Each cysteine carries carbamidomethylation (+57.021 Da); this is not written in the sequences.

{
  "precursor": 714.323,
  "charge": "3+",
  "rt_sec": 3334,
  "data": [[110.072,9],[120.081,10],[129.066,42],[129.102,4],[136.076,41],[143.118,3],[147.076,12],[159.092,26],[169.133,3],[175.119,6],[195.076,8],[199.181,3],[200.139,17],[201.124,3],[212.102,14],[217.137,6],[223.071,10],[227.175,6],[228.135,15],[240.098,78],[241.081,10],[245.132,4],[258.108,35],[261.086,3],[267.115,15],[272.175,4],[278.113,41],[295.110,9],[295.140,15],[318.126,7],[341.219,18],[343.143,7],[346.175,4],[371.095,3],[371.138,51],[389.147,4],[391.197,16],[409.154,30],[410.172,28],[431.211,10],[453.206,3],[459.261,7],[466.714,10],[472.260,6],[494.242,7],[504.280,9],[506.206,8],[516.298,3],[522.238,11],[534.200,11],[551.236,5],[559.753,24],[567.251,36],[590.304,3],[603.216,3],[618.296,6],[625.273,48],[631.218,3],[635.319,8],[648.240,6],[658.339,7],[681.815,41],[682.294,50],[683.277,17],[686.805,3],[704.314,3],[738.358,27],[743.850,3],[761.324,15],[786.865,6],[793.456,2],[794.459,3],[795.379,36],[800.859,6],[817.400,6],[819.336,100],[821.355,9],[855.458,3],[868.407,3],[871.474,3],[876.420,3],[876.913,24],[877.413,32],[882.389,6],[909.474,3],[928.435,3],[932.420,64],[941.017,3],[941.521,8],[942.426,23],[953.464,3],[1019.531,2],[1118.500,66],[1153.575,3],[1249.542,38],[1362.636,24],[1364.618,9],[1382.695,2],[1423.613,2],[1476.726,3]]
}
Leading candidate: EQMYNILMWIHDNYRD [0.99]
Modifications: none
Chemical formula: C95H137N25O28S2
Bond coverage: 11 of 15
Protein: DNA-dependent protein kinase catalytic subunit (PRKDC, P78527)
Protein's organism: Homo sapiens
Precursor neutral mass: 2139.947 Da
Stretches of unproven order: E1-Q2, H11-D12, Y14-D16
Peak annotations: 453.206: y3, 567.251: y4, 819.336: y6, 410.172: y6^2+, 932.420: y7, 466.714: y7^2+, 1118.500: y8, 559.753: y8^2+, 1249.542: y9, 625.273: y9^2+, 681.815: y10^2+, 738.358: y11^2+, 795.379: y12^2+, 876.913: y13^2+, 942.426: y14^2+, 258.108: b2, 389.147: b3, 551.236: y8-NH3^2+, 786.865: y12-NH3^2+, 240.098: b2-H2O, 241.081: b2-NH3, 371.138: b3-H2O, 534.200: b4-H2O, 648.240: b5-H2O, 761.324: b6-H2O, 199.181: internal IL-CO, 200.139: internal NI-CO, 217.137: internal LM-CO, 227.175: internal IL, 228.135: internal NI, 245.132: internal LM, 267.115: internal MY-CO, 278.113: internal YN, 295.110: internal MY, 318.126: internal MW, 341.219: internal NIL, 391.197: internal YNI, 409.154: internal MYN, 431.211: internal LMW, 472.260: internal NILM, 504.280: internal YNIL, 522.238: internal MYNI, 110.072: imm. H, 136.076: imm. Y, 159.092: imm. W, 877.413: y13^2+ iso1

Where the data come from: The sample analysed here came from Homo sapiens. Spectra were acquired by HCD fragmentation.